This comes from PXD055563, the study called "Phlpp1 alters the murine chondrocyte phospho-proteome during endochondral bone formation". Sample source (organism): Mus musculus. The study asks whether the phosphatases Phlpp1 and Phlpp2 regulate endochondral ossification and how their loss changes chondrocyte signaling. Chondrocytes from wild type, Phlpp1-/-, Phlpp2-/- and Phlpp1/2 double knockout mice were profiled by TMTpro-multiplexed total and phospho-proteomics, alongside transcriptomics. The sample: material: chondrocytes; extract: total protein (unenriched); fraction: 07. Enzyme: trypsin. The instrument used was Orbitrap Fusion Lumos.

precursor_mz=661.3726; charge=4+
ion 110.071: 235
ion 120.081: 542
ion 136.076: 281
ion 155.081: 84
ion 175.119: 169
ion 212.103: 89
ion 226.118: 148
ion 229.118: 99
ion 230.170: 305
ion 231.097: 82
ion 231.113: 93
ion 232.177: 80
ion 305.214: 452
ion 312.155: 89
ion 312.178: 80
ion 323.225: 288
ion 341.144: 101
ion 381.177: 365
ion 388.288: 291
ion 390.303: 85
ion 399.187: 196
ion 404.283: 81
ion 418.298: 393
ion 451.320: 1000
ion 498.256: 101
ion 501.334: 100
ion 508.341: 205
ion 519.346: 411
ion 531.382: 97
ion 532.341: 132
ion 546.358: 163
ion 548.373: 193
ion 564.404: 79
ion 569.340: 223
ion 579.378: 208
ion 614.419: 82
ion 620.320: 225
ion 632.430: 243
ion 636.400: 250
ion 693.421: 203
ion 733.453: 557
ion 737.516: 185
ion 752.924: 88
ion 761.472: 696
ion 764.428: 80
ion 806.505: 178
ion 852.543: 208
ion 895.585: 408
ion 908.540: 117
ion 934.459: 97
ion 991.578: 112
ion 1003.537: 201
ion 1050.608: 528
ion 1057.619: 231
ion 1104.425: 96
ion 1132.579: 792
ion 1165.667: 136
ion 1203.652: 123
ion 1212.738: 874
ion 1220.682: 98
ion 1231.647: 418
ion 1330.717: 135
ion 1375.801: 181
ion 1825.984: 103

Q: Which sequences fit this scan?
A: (tmtpro)-LTIEFTEEYPNK(tmtpro)PPTVR
Confidence: 99%
Alternative assignments: none

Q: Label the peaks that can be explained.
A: 120.081 F immonium; 136.076 Y immonium; 175.119 y1; 305.214 whole tag; 390.303 a1; 418.298 b1; 519.346 b2; 569.340 y5; 614.419 b3-H2O; 632.430 b3; 752.924 y10^2+; 761.472 b4; 908.540 b5; 991.578 b6-H2O; 1212.738 y8; 1375.801 y9